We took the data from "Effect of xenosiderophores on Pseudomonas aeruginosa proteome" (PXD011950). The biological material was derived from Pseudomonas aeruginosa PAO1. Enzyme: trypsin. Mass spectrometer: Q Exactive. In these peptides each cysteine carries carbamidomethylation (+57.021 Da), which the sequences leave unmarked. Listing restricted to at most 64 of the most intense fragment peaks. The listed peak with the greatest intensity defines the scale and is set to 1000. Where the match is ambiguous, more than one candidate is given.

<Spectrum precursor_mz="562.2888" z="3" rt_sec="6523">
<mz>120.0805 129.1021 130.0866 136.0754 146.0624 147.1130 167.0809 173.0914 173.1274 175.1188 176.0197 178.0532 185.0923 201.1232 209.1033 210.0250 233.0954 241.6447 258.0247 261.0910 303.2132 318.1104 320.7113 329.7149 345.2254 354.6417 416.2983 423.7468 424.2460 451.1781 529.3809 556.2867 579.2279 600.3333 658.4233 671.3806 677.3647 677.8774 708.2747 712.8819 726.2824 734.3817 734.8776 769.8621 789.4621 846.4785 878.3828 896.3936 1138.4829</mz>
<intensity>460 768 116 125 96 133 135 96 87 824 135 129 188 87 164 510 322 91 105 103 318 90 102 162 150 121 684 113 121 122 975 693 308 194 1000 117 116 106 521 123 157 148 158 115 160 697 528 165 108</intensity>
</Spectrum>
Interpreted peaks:
y1: 175.1188
int(AH): 209.1033
a2: 233.0954
b2: 261.0910
y2: 303.2132
int(GME): 318.1104
y5-H2O 2+: 320.7113
y5 2+: 329.7149
b6-H2O 2+: 354.6417
y3: 416.2983
y7 2+: 423.7468
y7 2+ isotope: 424.2460
b4-H2O: 451.1781
y4: 529.3809
p-H2O 3+: 556.2867
b5-H2O: 579.2279
y10-NH3 2+: 600.3333
y5: 658.4233
y11 2+: 677.3647
b6-H2O: 708.2747
y12 2+: 712.8819
b6: 726.2824
y6: 789.4621
y7: 846.4785
b8-H2O: 878.3828
b8: 896.3936
Best match: EMAHQELGMELLKR (confidence 0.99)
Modified residues: none
Monoisotopic mass: 1683.8436 Da
Intensity explained: 68%
Bonds covered: 10 of 13
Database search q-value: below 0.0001
From protein: Translation initiation factor IF-3 (infC, Q9I0A0)
Location: 138-151
Organism: Pseudomonas aeruginosa
Neutral mass: 1683.845 Da
Residues whose order the peaks leave open: E1-M2, H4-E6